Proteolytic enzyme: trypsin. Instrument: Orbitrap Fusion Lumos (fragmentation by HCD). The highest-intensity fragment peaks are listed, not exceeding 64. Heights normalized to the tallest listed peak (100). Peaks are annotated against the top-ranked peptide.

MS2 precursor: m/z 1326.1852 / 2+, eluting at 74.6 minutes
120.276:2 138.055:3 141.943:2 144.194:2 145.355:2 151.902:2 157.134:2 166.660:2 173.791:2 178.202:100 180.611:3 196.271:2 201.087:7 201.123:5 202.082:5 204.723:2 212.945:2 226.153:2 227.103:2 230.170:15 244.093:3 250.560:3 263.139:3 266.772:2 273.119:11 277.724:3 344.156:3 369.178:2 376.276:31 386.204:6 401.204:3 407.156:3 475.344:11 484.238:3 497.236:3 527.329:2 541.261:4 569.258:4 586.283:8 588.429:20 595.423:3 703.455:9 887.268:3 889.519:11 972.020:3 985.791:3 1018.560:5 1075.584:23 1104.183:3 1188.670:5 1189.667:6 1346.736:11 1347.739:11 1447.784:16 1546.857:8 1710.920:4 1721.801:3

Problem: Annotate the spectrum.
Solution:
376.28 y1 +K(tmt)
475.34 y2 +V
588.43 y3 +L
703.46 y4 +D
889.52 y6 +GE
1018.56 y7 +E
1075.58 y8 +G
1188.67 y9 +I
1346.74 y11 +GT
1447.78 y12 +T
1546.86 y13 +V
201.09 b2 +AE
401.20 b4 +IS
586.28 b6 +NA
497.24 b5-H2O
569.26 b6-NH3
201.12 IS internal
202.08 SN internal
244.09 DQ internal
263.14 YV internal
273.12 SNA internal
386.20 ISNA internal
407.16 DQY internal
230.17 cleaved tag
1189.67 y9 isotope
1347.74 y11 isotope

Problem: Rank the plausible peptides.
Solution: AEISNAIDQYVTGTIGEGEDLVK(tmt)
Match probability: 99%

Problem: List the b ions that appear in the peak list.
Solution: b2, b4 and b6.

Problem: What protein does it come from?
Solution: Bifunctional purine biosynthesis protein ATIC (Atic, Q9CWJ9), residues 485 to 507.

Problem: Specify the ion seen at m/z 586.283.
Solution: Ion: b6. m/z: 586.283. Corresponds to the first 6 residues (AEISNA), charge 1+.